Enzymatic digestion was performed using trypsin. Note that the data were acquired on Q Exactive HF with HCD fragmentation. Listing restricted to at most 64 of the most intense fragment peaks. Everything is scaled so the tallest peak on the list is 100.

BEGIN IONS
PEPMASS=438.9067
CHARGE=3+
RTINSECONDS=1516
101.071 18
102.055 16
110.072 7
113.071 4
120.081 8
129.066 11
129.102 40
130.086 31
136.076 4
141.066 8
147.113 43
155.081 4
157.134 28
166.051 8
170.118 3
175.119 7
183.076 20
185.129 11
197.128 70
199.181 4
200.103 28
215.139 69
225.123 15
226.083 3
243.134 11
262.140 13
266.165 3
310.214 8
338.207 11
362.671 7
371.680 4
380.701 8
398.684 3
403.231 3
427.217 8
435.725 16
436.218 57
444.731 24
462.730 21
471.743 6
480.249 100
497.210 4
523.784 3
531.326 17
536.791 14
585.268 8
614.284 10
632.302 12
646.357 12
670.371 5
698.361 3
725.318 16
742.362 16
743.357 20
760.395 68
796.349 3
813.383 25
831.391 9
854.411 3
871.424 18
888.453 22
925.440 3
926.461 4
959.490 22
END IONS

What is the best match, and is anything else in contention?
ELIAQNDRLDK
Confidence: 0.99

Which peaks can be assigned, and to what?
480.249 -> y8++, 215.139 -> a2, 760.395 -> y6, 436.218 -> y7-NH3++, 147.113 -> y1, 129.102 -> y1-H2O, 130.086 -> y1-NH3, 200.103 -> int(AQ), 157.134 -> int(IA-CO), 444.731 -> y7++, 959.490 -> y8, 888.453 -> y7, 101.071 -> immonium Q, 871.424 -> y7-NH3, 531.326 -> y4, 102.055 -> a1, 435.725 -> y7-H2O++, 225.123 -> b2-H2O, 536.791 -> y9++, 262.140 -> y2, 646.357 -> y5, 185.129 -> int(IA), 243.134 -> b2, 338.207 -> b3-H2O, 380.701 -> y6++, 266.165 -> y4++